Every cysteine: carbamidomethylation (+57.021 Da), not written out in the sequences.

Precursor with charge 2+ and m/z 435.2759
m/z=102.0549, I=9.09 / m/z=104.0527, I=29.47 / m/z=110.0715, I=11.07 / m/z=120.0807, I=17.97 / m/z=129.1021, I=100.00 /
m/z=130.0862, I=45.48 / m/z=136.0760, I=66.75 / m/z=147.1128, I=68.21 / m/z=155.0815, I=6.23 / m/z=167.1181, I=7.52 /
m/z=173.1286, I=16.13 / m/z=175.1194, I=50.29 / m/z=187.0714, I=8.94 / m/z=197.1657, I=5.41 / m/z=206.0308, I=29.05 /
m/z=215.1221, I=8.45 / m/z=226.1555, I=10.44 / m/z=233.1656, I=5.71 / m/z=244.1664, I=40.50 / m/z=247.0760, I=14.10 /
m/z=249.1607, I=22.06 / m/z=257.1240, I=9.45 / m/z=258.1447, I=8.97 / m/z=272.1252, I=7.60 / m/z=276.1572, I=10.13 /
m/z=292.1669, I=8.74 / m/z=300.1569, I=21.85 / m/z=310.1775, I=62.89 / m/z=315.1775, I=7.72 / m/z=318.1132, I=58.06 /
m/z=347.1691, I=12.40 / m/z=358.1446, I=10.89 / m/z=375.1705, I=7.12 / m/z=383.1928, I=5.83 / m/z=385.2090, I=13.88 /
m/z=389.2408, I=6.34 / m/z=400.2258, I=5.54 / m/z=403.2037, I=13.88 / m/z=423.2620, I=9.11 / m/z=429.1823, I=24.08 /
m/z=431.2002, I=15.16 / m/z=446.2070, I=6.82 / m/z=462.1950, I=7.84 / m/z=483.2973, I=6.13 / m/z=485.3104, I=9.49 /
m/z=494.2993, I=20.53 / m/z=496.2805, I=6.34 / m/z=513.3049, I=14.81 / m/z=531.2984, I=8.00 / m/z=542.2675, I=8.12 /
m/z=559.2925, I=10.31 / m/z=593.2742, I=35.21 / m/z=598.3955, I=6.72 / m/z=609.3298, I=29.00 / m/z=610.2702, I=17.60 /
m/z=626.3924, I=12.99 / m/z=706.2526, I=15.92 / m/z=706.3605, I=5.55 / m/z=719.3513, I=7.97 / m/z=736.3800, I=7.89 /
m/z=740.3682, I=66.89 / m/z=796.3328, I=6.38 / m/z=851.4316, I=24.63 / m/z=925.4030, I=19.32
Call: KGDVILPK, probability 0.95
Modifications: none; Precursor mass error: -1.1 ppm; Intensity explained: 26%; Backbone bonds with an ion: 4 of 7; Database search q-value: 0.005; Source protein: Uncharacterized protein (g.45317, A0A1B6F8L0); Neutral mass: 868.537 Da; Order not shown by the fragments: K1-V4
Annotated peaks: y1-H2O = 129.10; y1 = 147.11; y1-NH3 = 130.09; y2 = 244.17; b5 = 513.30; b6 = 626.39; y2-H2O = 226.16; a5 = 485.31; a6 = 598.40; b5-NH3 = 496.28; b4-NH3 = 383.19; b4 = 400.23
Apparently also in the isolation window: KMDALYK/2 at m/z 434.73, with y2 = 310.18; b3 = 375.17; y3 = 423.26; b4 = 446.21; y4 = 494.30; b5 = 559.29; y5 = 609.33; y6 = 740.37

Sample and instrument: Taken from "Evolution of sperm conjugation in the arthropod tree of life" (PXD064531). Conditions of this sample: organism: Cuerna striata; material: spermatostyles (pooled from several males); extract: SDS-PAGE gel slice, in-gel tryptic digest; fraction: gel slice 3. Protein cleavage by trypsin. Data acquired on Orbitrap Fusion Lumos.